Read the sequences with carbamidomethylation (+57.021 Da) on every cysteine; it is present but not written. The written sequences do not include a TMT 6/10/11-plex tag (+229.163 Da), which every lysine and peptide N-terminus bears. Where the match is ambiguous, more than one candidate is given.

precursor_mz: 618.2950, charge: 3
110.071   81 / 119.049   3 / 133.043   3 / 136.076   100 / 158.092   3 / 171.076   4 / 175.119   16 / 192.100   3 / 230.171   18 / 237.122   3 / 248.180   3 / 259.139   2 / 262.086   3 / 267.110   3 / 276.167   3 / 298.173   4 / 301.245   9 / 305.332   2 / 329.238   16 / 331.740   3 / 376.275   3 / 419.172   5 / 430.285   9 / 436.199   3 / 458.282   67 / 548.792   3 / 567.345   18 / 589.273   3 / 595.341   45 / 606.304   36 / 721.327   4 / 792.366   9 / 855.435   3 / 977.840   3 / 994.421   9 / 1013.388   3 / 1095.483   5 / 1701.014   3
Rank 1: VEHYTSDADGLCTR
P(correct): 0.99
Formula: C74[13C]4H122N21[15N]O28S
Mass error: +0.4 ppm
Share of listed intensity explained: 93%
Cleavages seen: 11 of 13
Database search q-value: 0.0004
Protein's organism: Homo sapiens
Fragment assignments: {"Imm-H": 110.071, "Imm-C(cam)": 133.043, "Imm-Y": 136.076, "y1-NH3": 158.092, "y1": 175.119, "whole tag": 230.171, "y2-NH3": 259.139, "internal CT": 262.086, "internal EH": 267.110, "y2": 276.167, "b3^2": 298.173, "a1": 301.245, "b1": 329.238, "y3-NH3": 419.172, "a2": 430.285, "y3": 436.199, "b2": 458.282, "a3": 567.345, "y5-NH3": 589.273, "b3": 595.341, "y5": 606.304, "y6": 721.327, "y7": 792.366, "y9": 994.421, "y10": 1095.483}

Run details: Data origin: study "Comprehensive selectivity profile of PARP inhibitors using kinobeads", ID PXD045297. The sample was sourced from Homo sapiens. Conditions of this sample: material: lysate mix of HEK293, K-562, HepG2 cells and placenta; method: kinobeads pull-down, TMT labelled. The enzyme used for digestion was trypsin.